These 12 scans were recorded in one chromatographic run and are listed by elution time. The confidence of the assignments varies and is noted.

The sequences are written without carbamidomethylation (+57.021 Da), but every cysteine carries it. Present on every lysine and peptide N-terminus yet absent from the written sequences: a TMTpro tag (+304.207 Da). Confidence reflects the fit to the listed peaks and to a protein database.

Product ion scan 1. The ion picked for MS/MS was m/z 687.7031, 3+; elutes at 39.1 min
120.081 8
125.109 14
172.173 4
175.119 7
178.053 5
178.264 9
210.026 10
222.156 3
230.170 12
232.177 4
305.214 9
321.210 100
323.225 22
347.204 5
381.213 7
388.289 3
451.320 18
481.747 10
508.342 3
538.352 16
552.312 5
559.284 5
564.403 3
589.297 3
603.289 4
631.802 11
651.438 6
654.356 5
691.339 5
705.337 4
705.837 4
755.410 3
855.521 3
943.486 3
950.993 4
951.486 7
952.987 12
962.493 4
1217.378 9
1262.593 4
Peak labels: y1 (451.320), y2 (538.352), y3 (651.438), y5 (855.521), b6 (962.493), b6(2+) (481.747), b8(2+) (603.289), b9 (1262.593), b9(2+) (631.802), b10(2+) (705.337), Imm-F (120.081), intact tag (305.214), b10(2+) 13C (705.837)
Peptide matches: {"REAGEDNEGFLSK isolated at M+1": "99%"}

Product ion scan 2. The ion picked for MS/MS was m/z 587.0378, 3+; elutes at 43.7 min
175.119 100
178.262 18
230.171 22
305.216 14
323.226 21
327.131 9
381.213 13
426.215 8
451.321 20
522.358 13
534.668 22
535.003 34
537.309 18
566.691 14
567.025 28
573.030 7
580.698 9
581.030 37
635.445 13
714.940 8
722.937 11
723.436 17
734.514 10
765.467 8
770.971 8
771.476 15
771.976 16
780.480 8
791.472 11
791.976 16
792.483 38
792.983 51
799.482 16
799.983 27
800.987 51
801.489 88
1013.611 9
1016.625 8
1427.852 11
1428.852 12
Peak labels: y1 (175.119), b3 (1013.611), b7 (1427.852), b8(2+) (792.483), parent-18(3+) (580.698), parent-17(3+) (581.030), intact tag (305.216), b8(2+) 13C (792.983), b7 13C (1428.852)
Peptide matches: {"FKELSTLRR isolated at M+1": "25%"}

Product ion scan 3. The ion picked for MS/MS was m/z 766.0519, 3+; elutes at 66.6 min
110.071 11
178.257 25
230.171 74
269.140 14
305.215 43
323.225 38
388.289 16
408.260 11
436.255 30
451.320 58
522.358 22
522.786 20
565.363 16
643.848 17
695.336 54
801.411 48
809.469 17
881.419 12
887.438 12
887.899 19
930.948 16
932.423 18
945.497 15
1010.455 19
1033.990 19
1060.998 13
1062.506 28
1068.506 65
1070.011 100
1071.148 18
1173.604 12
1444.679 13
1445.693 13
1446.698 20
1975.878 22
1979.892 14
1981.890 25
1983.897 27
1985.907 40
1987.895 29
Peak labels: nothing assigned
Peptide matches: no confident match

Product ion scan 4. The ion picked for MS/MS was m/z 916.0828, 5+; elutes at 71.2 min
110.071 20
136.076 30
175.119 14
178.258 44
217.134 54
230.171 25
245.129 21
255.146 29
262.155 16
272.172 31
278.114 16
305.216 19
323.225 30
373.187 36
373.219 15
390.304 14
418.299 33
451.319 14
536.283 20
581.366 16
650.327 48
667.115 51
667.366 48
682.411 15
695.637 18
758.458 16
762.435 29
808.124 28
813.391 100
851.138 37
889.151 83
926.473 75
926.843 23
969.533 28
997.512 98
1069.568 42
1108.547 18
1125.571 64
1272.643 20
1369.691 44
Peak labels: y1 (175.119), y2 (272.172), y3 (373.219), y4 (536.283), y5 (650.327), y6 (813.391), y7 (926.473), y8 (997.512), y9 (1125.571), y10 (1272.643), y11 (1369.691), b1 (418.299), b2 (581.366), b3 (682.411), b8(2+) (758.458), b15(3+) (762.435), b16(3+) (808.124), b17(3+) (851.138), b18(3+) (889.151), b19(3+) (926.843), b20(3+) (969.533), b24(3+) (1069.568), y2-17 (255.146), y9-17 (1108.547), a1 (390.304), int PF-28 (217.134), int PF (245.129), int YN (278.114), int PFQ (373.187), Imm-H (110.071), Imm-Y (136.076), intact tag (305.216)
Peptide matches: {"IYTLSSNKPQRPGFSHENIQGGGEPFQALYNYTPR isolated at M+1": "95%"}

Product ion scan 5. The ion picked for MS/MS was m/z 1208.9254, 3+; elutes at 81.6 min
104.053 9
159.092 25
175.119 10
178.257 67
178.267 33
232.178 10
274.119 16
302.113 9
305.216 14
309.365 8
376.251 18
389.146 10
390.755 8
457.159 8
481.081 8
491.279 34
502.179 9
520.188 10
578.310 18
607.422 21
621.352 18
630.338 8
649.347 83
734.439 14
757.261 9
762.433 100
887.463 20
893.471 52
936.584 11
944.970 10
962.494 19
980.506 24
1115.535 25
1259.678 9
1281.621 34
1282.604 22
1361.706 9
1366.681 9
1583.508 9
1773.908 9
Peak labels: y1 (175.119), y2 (607.422), y5 (936.584), y7 (1259.678), y7(2+) (630.338), y13 (1773.908), y13(2+) (887.463), y14(2+) (944.970), y17(2+) (1115.535), b1 (376.251), b2 (491.279), b3 (578.310), b4 (649.347), b5 (762.433), b6 (893.471), b7 (980.506), b9 (1281.621), b7-18 (962.494), a4 (621.352), a5 (734.439), int SW (274.119), int WD (302.113), int SWD (389.146), int PEDD (457.159), int MSWD (520.188), Imm-M (104.053), Imm-W (159.092), intact tag (305.216)
Peptide matches: {"ADSAIMSWDIPEDDGGGEITCYSIEKR isolated at M+1": "99%"}

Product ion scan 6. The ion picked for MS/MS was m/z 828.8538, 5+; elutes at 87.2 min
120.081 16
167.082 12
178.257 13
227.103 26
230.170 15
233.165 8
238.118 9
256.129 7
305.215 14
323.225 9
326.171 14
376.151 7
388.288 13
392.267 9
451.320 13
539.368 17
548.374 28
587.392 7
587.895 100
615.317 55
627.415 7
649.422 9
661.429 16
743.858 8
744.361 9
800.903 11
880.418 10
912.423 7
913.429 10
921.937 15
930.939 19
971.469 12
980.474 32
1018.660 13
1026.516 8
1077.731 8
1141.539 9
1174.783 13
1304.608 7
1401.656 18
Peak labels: y1 (451.320), y2 (548.374), y4 (1077.731), y4(2+) (539.368), y5 (1174.783), y5(2+) (587.895), y5(3+) (392.267), y6(2+) (661.429), b5(2+) (615.317), b7(2+) (743.858), b9(2+) (880.418), b10(2+) (930.939), b11(2+) (980.474), b10-18(2+) (921.937), b11-18(2+) (971.469), int PE (227.103), int VPE (326.171), int PPK (627.415), Imm-F (120.081), intact tag (305.215), b7(2+) 13C (744.361)
Peptide matches: {"DCGCKPCICTVPEVSSVFIFPPKPK isolated at M+1": "90%"}

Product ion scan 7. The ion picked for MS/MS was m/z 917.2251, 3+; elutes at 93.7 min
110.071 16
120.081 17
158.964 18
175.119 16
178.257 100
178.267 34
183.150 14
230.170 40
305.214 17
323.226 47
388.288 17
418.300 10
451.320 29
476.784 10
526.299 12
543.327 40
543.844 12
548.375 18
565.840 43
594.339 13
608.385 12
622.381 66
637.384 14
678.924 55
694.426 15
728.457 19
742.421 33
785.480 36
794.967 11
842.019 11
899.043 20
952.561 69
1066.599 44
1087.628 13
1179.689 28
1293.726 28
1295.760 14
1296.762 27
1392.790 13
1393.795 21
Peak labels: y1 (175.119), y5 (543.327), y7 (742.421), y9 (952.561), y9(2+) (476.784), y10 (1066.599), y11 (1179.689), y12 (1293.726), y13 (1392.790), b4(2+) (565.840), b5(2+) (622.381), b6(2+) (678.924), b7(2+) (728.457), b8(2+) (785.480), b9(2+) (842.019), b10(2+) (899.043), y5-17 (526.299), intact tag (305.214), y13 13C (1393.795)
Peptide matches: {"TYKELLVNLNPIAQPLASR isolated at M+1": "90%"}

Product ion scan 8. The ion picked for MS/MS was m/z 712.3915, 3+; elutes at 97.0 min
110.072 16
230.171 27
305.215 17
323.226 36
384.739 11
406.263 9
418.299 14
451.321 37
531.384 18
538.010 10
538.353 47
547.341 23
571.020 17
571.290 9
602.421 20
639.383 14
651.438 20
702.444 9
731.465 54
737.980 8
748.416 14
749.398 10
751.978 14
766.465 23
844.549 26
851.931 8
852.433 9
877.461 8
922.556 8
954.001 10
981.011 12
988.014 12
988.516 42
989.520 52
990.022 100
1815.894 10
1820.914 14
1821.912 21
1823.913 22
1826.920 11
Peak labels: y1 (451.321), y3 (639.383), b1 (406.263), b4 (748.416), b5 (877.461), intact tag (305.215)
Peptide matches: {"TLNDELEIIEGMK with a sodium ion in place of a proton (+21.982 Da); the site is not settled": "40%"}

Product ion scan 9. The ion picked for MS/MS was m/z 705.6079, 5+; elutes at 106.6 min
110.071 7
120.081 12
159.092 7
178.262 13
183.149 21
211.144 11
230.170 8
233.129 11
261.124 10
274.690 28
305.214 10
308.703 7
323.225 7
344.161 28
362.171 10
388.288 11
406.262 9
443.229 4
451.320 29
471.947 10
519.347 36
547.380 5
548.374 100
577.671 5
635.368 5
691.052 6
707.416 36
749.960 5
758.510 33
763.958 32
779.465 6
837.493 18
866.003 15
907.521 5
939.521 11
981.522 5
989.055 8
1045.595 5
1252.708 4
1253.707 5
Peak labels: y1 (451.320), y2 (548.374), y2(2+) (274.690), y4 (758.510), b1 (406.262), b2 (519.347), b4 (779.465), b6 (981.522), b7(2+) (707.416), b8(2+) (763.958), b9(2+) (837.493), b10(2+) (866.003), b11(2+) (939.521), b12(2+) (989.055), b13(2+) (1045.595), int IP-28 (183.149), int IP (211.144), int PY-28 (233.129), int PY (261.124), int PYT-18 (344.161), int PYT (362.171), int SDK (635.368), Imm-F (120.081), intact tag (305.214)
Peptide matches: {"TIPYSDKLFGM(ox)VLGSAPYTVPLPK isolated at M+1": "99%"}

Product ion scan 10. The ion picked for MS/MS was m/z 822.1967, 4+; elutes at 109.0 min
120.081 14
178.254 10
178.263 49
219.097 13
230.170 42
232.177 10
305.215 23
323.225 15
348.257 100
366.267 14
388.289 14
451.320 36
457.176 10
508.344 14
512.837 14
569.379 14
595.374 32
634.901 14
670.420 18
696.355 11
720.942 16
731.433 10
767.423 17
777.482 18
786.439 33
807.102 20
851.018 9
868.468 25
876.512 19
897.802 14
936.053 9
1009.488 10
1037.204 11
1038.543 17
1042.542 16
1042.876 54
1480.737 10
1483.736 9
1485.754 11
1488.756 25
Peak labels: y1 (451.320), y2 (508.344), y3 (595.374), y5 (767.423), y6 (868.468), y17(2+) (1009.488), b4(2+) (512.837), b5(2+) (569.379), b6(2+) (634.901), b7(2+) (670.420), b8(2+) (720.942), b9(2+) (777.482), b10(2+) (851.018), b12-18(2+) (936.053), Imm-F (120.081), intact tag (305.215)
Peptide matches: {"SSLKLMATLFSTYASADTGDSGK with a sodium ion in place of a proton (+21.982 Da); the site is not settled": "90%"}

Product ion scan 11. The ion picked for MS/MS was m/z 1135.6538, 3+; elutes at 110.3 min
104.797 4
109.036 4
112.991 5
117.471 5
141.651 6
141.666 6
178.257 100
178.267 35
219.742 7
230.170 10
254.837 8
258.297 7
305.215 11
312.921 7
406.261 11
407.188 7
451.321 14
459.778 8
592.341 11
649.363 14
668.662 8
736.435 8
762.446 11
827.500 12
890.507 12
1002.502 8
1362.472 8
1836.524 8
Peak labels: y1 (451.321), y5 (827.500), b1 (406.261), b2 (592.341), b3 (649.363), b4 (762.446), b5 (890.507), intact tag (305.215)
Peptide matches: {"TWGLQATNAVSPLKEQIMAFASK isolated at M+1": "85%"}

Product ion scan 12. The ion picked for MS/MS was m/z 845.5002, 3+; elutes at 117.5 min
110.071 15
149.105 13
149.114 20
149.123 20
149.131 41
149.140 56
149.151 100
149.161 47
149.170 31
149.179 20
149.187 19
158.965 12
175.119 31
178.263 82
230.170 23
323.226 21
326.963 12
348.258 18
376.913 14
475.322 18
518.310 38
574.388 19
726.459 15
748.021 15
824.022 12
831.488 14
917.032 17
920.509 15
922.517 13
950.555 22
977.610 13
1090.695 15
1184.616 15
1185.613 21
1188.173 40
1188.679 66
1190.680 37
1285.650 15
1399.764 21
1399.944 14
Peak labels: y1 (175.119), y4 (518.310), y8 (920.509), y10 (1184.616), y11 (1285.650), b2 (475.322), b3 (574.388), b12-17(2+) (950.555), y10 13C (1185.613)
Peptide matches: {"GLVEKLTTYAMTVPFVR isolated at M+1": "90%"}

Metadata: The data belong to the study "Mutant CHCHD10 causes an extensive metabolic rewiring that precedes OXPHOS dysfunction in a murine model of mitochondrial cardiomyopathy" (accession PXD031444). The origin of the sample is Mus musculus. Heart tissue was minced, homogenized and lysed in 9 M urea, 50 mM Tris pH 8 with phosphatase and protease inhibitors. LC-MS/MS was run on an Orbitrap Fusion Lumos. Recorded for this sample: material: heart. Proteins were digested with trypsin. Instrument: Orbitrap Fusion Lumos (fragmentation by HCD).